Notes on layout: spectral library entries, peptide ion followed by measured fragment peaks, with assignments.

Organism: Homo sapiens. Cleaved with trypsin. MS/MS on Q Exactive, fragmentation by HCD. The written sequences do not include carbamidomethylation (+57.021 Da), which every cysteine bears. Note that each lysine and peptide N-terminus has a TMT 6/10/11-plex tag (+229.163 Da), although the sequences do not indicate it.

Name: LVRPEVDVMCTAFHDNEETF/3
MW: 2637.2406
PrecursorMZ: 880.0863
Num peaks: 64
120.081 35 imm. F
166.086 9 y1
230.077 7 int. DN
230.170 47 cleaved tag
248.181 10
253.093 28 int. HD
257.139 7 int. FH-CO
285.135 13 int. FH
287.219 22
315.259 15 a1
343.254 27 b1
349.126 9
367.136 8 int. HDN
376.276 11
398.766 7
400.161 11 int. FHD
402.246 30
412.764 17 b5^2
483.820 8
496.179 13 int. HDNE
517.273 13
519.811 100 b7^2
569.346 36 b8^2
571.366 21
581.398 15 b3-NH3
620.868 7
625.221 6
634.866 29 b9^2
658.398 9
667.337 27
669.377 19
690.346 9
696.349 7
697.886 8
700.884 17
703.336 7
705.352 10
705.684 15
710.894 16
714.881 28 b10^2
719.900 13
743.394 15
748.363 8
751.407 15
756.400 34 b11-H2O^2
764.908 8
765.405 42 b11^2
778.912 15
786.925 8
791.716 9
791.918 26 b12-H2O^2
800.923 70 b12^2
807.494 9 b5-NH3
814.487 10
860.461 11
874.458 23 b13^2
1021.588 11 b7-NH3
1038.616 20 b7
1137.686 9 b8
1188.587 19
1268.727 8 b9
1416.700 8
1600.836 9 b12
1720.922 7
Match confidence: 0.99

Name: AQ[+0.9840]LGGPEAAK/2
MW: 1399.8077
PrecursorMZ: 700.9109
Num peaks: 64
136.075 2
173.149 9
175.156 2
176.159 3
186.153 4
188.159 4
199.107 2 int. PE-CO
212.736 2
215.716 2
215.979 2
227.102 2 int. PE
229.166 3
229.571 2
230.170 100 cleaved tag
230.187 2
245.112 3
248.180 4
251.149 2
273.212 19 a1
284.123 2 int. GPE
301.208 23 b1
313.149 2
315.258 10
343.255 22
359.605 2
376.276 31 y1
381.551 2
394.169 2
400.276 14
402.255 20 a2
430.250 54 b2
447.313 21 y2
457.296 22
473.329 17
483.220 2
515.337 10 a3
518.350 24 y3
543.335 19 b3
572.359 3 a4
589.326 2
590.296 3
600.355 18 b4
636.875 2
647.392 4 y4
657.378 20 b5
691.906 4 parent-H2O^2
730.883 4
744.448 16 y5
745.442 2
801.458 11
855.474 6 a7
858.487 28 y7
883.473 22 b7
926.505 3
954.511 15 b8
971.576 14 y8
1025.542 10 b9
1100.613 7 y9
1160.820 3
1171.639 8
1230.327 2
1242.685 23
1245.701 29
1360.666 3
Match confidence: 0.99

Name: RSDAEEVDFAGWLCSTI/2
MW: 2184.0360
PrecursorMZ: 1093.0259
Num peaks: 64
120.081 5 imm. F
132.081 5
133.043 8 imm. C(cam)
159.092 79 imm. W
189.087 10 int. ST
215.140 10 y2-H2O
220.075 4 int. CS-CO
230.170 14 cleaved tag
233.150 14 y2
235.108 4
244.108 19 int. GW
248.070 13 int. CS
270.145 4
272.176 10 int. WL-CO
274.122 15 int. LC
300.171 4 int. WL
315.146 4 int. AGW
331.107 16 int. CST-H2O
344.250 5
349.118 9 int. CST
361.153 5 int. LCS
386.272 4 b1
444.191 4
459.229 12
460.201 4 int. WLC
480.213 4 y4
517.279 4
557.272 5 b8-H2O^2
566.278 100 b8^2
571.305 4 b3-NH3
588.331 36 b3
639.810 28 b9^2
675.331 40 b10^2
703.842 68 b11^2
771.382 5 b5-NH3
774.891 4
782.883 42
788.411 15 b5
796.881 34 b12^2
853.423 14 b13^2
887.938 5
900.427 4 b6-NH3
917.451 26 b6
988.526 10 a7
1016.521 9 b7
1113.529 4 b8-H2O
1114.522 16 b8-NH3
1131.549 75 b8
1250.625 5 a9
1261.590 5 b9-NH3
1278.620 14 b9
1321.667 22 a10
1349.660 12 b10
1378.683 9 a11
1389.656 12 b11-NH3
1405.678 5
1406.676 78 b11
1548.786 5
1564.757 26 a12
1592.757 19 b12
1593.733 8
1677.845 24 a13
1705.826 4 b13
1774.849 5
Match confidence: 0.99

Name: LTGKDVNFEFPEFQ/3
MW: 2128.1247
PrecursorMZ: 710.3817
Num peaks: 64
120.081 65 imm. F
147.076 50 y1
173.150 4
185.165 3
199.108 22 int. PE-CO
227.103 44 int. PE
230.170 36 cleaved tag
231.113 4
245.128 5 int. FP
248.181 4
277.118 14 y2-NH3
294.145 43 y2
315.259 8 a1
343.254 16 b1
374.171 17 int. EFP
376.276 5
428.778 43
429.798 4 b4^2
436.267 3
444.302 13 b2
451.316 4
457.289 25
471.287 85
486.807 7
487.308 58 b5^2
492.808 26
506.805 40
520.241 12 y4
536.842 13 b6^2
549.351 7
563.347 8
563.849 8
579.866 9
593.362 9
593.864 69 b7^2
652.901 4
653.400 34
666.900 5
667.398 37 b8^2
688.419 4
705.451 7
717.421 5
717.922 37
723.406 6 b9-NH3^2
731.419 10
731.919 100 b9^2
782.953 4
791.456 18
805.454 23 b10^2
818.493 9
918.494 4 b12^2
941.564 5
973.611 7 b5
1012.605 8
1031.603 6
1120.586 4
1150.679 6
1178.674 6
1186.721 6 b7
1279.721 6
1307.716 14
1426.787 5
1454.782 5
1462.830 5 b9
Match confidence: 0.99

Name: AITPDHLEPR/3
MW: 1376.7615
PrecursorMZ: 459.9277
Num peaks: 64
136.076 2
140.082 3
158.092 6 y1-NH3
175.119 23 y1
190.061 2
198.076 3
213.087 5 int. PD
223.156 7 int. HL-CO
230.170 25 cleaved tag
236.066 2
248.181 27
251.150 6 int. HL
253.093 2 int. DH
254.161 3 y2-H2O
255.145 18 y2-NH3
272.172 100 y2
273.212 11 a1
301.207 38 b1
304.140 3
326.182 10 y5^2
332.136 4
348.533 6
350.145 4 int. PDH
362.182 9 int. HLE-H2O
366.177 4 int. DHL
376.276 16
380.193 2 int. HLE
383.203 5 y3-H2O
386.297 14 a2
401.214 9 y3
409.740 6
414.249 2
414.291 46 b2
418.745 5
422.763 3
423.216 3 y7-H2O^2
423.737 3 b6-H2O^2
427.278 3
428.264 2
432.222 3 y7^2
432.743 11 b6^2
439.254 4
453.768 4
467.767 8
471.313 10
471.349 4
478.279 5
487.342 4 a3
497.329 10 b3-H2O
514.298 35 y4
514.336 2
515.338 40 b3
522.298 29
536.295 11
539.339 17
578.840 5
651.356 16 y5
652.421 2
655.433 4
727.419 46 b5
766.383 7 y6
796.411 2
845.430 2 y7-H2O
863.435 5 y7
Match confidence: 0.99